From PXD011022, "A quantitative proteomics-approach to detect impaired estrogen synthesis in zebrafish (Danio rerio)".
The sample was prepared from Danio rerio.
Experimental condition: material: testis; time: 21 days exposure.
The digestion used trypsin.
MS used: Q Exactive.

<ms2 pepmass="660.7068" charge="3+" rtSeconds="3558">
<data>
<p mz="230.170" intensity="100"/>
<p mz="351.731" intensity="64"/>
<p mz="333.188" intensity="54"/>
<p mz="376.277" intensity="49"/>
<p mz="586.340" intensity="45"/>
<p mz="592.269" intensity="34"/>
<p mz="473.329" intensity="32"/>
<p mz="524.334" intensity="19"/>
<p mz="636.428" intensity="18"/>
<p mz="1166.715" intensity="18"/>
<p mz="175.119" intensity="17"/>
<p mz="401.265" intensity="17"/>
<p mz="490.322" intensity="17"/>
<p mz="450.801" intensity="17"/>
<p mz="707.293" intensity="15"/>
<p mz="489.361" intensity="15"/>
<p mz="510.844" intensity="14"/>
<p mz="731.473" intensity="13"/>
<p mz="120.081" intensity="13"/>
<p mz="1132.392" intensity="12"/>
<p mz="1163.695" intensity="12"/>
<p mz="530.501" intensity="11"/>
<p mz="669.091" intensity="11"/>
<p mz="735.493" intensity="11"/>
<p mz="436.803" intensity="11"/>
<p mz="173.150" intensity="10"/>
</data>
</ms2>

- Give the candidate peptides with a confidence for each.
  (+229.16)-K(+229.16)DVVFLLDGSDGTR
Certainty: high

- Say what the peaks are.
  230.170 -> intact tag; 351.731 -> b2++; 333.188 -> y3; 592.269 -> y6; 524.334 -> b5++; 175.119 -> y1; 401.265 -> b3++; 450.801 -> b4++; 707.293 -> y7; 120.081 -> immonium F

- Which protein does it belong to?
  Uncharacterized protein col6a3 isoform X1 (col6a3, A0AC58GGD6), residues 2215 to 2228.

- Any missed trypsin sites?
  1 found, after K1.

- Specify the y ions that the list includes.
  y1, y3, y6 and y7.

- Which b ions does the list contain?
  b2, b3, b4 and b5.